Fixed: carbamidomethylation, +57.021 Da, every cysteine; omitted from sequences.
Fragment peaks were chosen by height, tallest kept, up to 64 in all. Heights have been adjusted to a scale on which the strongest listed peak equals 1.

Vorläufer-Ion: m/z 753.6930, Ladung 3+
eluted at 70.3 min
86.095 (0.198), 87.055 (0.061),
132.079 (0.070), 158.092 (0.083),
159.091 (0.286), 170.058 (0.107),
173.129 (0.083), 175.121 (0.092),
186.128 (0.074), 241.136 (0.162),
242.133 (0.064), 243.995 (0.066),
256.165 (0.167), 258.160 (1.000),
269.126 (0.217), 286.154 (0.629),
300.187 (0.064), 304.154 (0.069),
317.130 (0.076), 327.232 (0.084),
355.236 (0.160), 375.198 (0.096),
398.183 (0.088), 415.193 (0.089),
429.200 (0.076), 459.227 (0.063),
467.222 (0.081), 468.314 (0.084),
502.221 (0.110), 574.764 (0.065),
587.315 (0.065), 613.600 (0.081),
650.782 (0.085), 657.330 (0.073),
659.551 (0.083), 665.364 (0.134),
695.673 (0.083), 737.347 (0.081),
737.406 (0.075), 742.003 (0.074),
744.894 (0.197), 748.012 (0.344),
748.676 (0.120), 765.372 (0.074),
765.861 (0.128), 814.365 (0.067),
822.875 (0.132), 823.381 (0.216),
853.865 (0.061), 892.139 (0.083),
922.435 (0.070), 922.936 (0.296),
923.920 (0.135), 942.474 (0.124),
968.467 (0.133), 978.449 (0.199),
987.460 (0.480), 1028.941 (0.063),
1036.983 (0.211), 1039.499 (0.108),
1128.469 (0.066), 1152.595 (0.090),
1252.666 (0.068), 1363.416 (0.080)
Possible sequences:
- WVESIDTDDKQNYEFTLR (confidence 99%)
PTMs: none; Mass error: +3.6 ppm; Neutral mass: 2258.057 Da
Peak labels: 86.095 -> L/I immonium, 87.055 -> N immonium, 158.092 -> y1-NH3, 159.091 -> W immonium, 175.121 -> y1, 258.160 -> a2, 286.154 -> b2, 415.193 -> b3, 502.221 -> b4, 650.782 -> b11-NH3 2+, 657.330 -> y10 2+, 665.364 -> y5, 748.012 -> parent-NH3 3+, 765.372 -> y12 2+, 814.365 -> y13-NH3 2+, 822.875 -> y13 2+, 823.381 -> y13 2+ iso1, 853.865 -> b14-NH3 2+, 922.936 -> y15 2+, 942.474 -> y7, 978.449 -> y16-H2O 2+, 987.460 -> y16 2+, 1036.983 -> y17 2+

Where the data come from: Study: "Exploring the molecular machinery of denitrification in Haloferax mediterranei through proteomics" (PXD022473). Species sampled: Haloferax mediterranei ATCC 33500. Recorded for this sample: strain: R-4 (ATCC 33500); material: membrane fraction (detergent micelles); genotype: wild type; treatment: anaerobic with 50 mM nitrate (denitrifying); time: 6 days anaerobic incubation; medium: 20% salt water with 0.5% yeast extract; extract: Triton X-100 solubilised membrane proteins; method: reversed-phase peptide LC, positive ESI QTOF, Auto MS/MS. Proteolysis: trypsin. MS2 fragmentation method: CID.